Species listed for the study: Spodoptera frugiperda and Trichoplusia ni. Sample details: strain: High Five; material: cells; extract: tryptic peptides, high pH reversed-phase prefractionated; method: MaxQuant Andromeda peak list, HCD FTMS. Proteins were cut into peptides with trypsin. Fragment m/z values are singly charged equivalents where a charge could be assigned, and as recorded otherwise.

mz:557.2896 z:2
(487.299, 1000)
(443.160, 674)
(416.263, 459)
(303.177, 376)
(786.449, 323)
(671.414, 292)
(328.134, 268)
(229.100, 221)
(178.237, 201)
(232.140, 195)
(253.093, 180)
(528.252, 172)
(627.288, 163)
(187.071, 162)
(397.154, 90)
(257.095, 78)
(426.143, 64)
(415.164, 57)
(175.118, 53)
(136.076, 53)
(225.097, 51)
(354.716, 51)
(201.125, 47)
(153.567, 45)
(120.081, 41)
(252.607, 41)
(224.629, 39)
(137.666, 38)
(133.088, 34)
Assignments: y1 +R 175.118, y2 +G 232.140, y3 +A 303.177, y4 +I 416.263, y5 +A 487.299, y7 +LA 671.414, y8 +D 786.449, b2 +C(pyrocam)I 257.095, b3 +A 328.134, b4 +D 443.160, b6 +LA 627.288, a2 229.100, a4 415.164, internal AD 187.071
Top candidate: C(pyrocam)IADLAAIAGR
Match probability: 0.75